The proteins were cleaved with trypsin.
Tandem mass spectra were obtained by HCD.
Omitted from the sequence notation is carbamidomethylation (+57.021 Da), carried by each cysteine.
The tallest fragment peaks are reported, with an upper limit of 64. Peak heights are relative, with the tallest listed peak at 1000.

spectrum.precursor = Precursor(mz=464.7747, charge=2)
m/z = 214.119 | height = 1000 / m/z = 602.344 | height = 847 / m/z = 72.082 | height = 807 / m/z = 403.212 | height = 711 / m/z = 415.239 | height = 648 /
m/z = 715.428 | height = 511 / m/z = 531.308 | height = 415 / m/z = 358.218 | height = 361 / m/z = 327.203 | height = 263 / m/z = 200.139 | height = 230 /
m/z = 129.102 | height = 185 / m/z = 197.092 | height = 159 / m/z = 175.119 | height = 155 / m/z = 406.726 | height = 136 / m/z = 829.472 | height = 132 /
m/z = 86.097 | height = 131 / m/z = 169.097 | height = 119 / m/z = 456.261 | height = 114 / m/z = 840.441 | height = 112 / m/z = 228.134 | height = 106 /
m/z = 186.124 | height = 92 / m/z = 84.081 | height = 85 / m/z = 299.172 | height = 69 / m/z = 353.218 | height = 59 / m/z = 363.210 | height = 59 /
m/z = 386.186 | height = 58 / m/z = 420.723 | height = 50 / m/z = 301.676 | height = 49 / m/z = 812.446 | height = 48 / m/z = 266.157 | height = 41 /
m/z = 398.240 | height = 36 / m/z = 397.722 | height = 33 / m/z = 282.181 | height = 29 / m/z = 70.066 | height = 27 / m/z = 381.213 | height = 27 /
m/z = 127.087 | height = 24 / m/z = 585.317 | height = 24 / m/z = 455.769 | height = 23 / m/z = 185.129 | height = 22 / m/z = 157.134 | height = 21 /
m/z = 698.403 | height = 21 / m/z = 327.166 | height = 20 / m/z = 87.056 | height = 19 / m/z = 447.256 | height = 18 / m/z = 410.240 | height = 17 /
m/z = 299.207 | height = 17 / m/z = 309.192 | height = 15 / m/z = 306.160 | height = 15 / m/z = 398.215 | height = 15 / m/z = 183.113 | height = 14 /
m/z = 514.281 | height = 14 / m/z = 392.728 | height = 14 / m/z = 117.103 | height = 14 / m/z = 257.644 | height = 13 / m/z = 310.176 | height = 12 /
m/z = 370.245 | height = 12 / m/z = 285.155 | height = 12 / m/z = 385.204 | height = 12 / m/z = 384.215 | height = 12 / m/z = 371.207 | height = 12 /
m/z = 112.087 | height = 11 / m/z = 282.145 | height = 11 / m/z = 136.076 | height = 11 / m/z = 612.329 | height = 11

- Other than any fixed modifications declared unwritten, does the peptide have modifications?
  None to report.

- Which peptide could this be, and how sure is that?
  VNLAKPMR
Confidence: 0.99

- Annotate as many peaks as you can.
  214.119 b2
602.344 y5
72.082 imm V
403.212 y3
415.239 y7^2+
715.428 y6
531.308 y4
358.218 y6^2+
327.203 b3
200.139 internal AK
197.092 b2-NH3
175.119 y1
406.726 y7-NH3^2+
829.472 y7
86.097 imm L/I
456.261 precursor-NH3^2+
228.134 internal NL
186.124 a2
84.081 imm K-NH3
299.172 internal NLA
386.186 y3-NH3
301.676 y5^2+
812.446 y7-NH3
266.157 y4^2+
398.240 b4
70.066 imm P
381.213 b4-NH3
585.317 y5-NH3
455.769 precursor-H2O^2+
185.129 internal LA
157.134 internal LA-CO
698.403 y6-NH3
87.056 imm N
299.207 a3
309.192 b3-H2O
306.160 y2
514.281 y4-NH3
257.644 y4-NH3^2+
310.176 b3-NH3
370.245 a4
385.204 y3-H2O
112.087 imm R-NH3